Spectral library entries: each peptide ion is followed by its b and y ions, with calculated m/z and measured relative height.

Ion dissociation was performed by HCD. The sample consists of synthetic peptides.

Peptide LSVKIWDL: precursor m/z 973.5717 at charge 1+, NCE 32
201.1234 → 90 <b2+> / 300.1918 → 30 <b3+> / 428.2867 → 380 <b4+> / 433.2082 → 60 <y3+>
541.3708 → 999 <b5+> / 546.2922 → 10 <y4+> / 674.3872 → 160 <y5+> / 727.4501 → 180 <b6+>
773.4556 → 30 <y6+> / 842.4771 → 130 <b7+> / 860.4876 → 40 <y7+>

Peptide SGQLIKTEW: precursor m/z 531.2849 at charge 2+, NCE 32
145.0608 → 500 <b2+> / 205.0972 → 809 <y1+> / 273.1194 → 999 <b3+> / 334.1397 → 60 <y2+>
386.2034 → 509 <b4+> / 435.1874 → 90 <y3+> / 499.2875 → 180 <b5+> / 563.2824 → 919 <y4+>
676.3665 → 779 <y5+> / 728.4301 → 150 <b7+> / 789.4505 → 559 <y6+> / 857.4727 → 220 <b8+>
974.5306 → 40 <y8+>

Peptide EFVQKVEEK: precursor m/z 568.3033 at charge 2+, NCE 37
147.1128 → 589 <y1+> / 276.1554 → 589 <y2+> / 277.1183 → 999 <b2+> / 366.2080 → 20 <b6++>
376.1867 → 110 <b3+> / 380.7136 → 60 <y6++> / 405.1980 → 380 <y3+> / 430.2478 → 190 <y7++>
503.7820 → 150 <y8++> / 504.2664 → 889 <y4+> / 632.3614 → 879 <y5+> / 731.4086 → 130 <b6+>
760.4199 → 549 <y6+> / 859.4883 → 569 <y7+> / 989.4938 → 30 <b8+> / 1006.5568 → 30 <y8+>

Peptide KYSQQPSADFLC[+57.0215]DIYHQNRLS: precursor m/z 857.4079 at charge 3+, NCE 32
110.0706 → 281 <imm. H> / 219.1339 → 28 <y2+> / 292.1656 → 352 <b2+> / 377.7014 → 717 <y6++>
410.2034 → 84 <b7++> / 459.2330 → 338 <y7++> / 489.2780 → 464 <y4+> / 503.2354 → 113 <b9++>
507.2562 → 155 <b4+> / 515.7751 → 211 <y8++> / 573.2885 → 113 <y9++> / 576.7697 → 84 <b10++>
617.3365 → 914 <y5+> / 633.3117 → 42 <b11++> / 635.3148 → 450 <b5+> / 653.3038 → 197 <y10++>
709.8459 → 99 <y11++> / 713.3270 → 14 <b12++> / 732.3675 → 28 <b6+> / 754.3954 → 999 <y6+>
770.8405 → 56 <b13++> / 783.3801 → 211 <y12++> / 819.3995 → 42 <b7+> / 827.3825 → 28 <b14++>
840.8936 → 84 <y13++> / 876.4121 → 70 <y14++> / 890.4366 → 56 <b8+> / 917.4588 → 760 <y7+>
919.9282 → 84 <y15++> / 968.4545 → 830 <y16++> / 977.4436 → 14 <b16++> / 1005.4636 → 295 <b9+>
1030.5428 → 239 <y8+> / 1041.4729 → 28 <b17++> / 1140.0292 → 127 <y19++> / 1145.5698 → 197 <y9+>
1152.5320 → 183 <b10+> / 1221.5608 → 42 <y20++> / 1265.6161 → 56 <b11+> / 1305.6005 → 141 <y10+>

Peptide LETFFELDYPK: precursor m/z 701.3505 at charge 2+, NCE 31
147.1128 → 190 <y1+> / 243.1339 → 999 <b2+> / 244.1656 → 519 <y2+> / 344.1816 → 300 <b3+>
407.2289 → 360 <y3+> / 522.2559 → 170 <y4+> / 635.3399 → 230 <y5+> / 764.3825 → 380 <y6+>
911.4509 → 909 <y7+> / 1058.5193 → 400 <y8+> / 1159.5670 → 769 <y9+> / 1288.6096 → 120 <y10+>

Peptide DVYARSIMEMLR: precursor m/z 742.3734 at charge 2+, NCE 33
175.1190 → 529 <y1+> / 215.1026 → 130 <b2+> / 288.2030 → 40 <y2+> / 378.1660 → 110 <b3+>
403.2138 → 10 <b7++> / 419.2435 → 240 <y3+> / 449.2031 → 30 <b4+> / 518.2755 → 20 <y8++>
533.2553 → 30 <b9++> / 548.2861 → 60 <y4+> / 553.7941 → 40 <y9++> / 605.3042 → 80 <b5+>
635.3257 → 70 <y10++> / 679.3266 → 110 <y5+> / 684.8600 → 999 <y11++> / 692.3362 → 40 <b6+>
792.4106 → 70 <y6+> / 805.4203 → 50 <b7+> / 879.4427 → 250 <y7+> / 936.4608 → 70 <b8+>
1065.5034 → 280 <b9+> / 1196.5438 → 150 <b10+> / 1309.6279 → 110 <b11+>

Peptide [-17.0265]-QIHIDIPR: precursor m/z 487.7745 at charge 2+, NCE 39
175.1190 → 370 <y1+> / 225.1234 → 10 <b2+> / 272.1717 → 440 <y2+> / 362.1823 → 899 <b3+>
375.7165 → 350 <y6++> / 385.2558 → 999 <y3+> / 475.2664 → 50 <b4+> / 500.2827 → 829 <y4+>
590.2933 → 230 <b5+> / 613.3668 → 769 <y5+> / 703.3774 → 20 <b6+> / 750.4257 → 80 <y6+>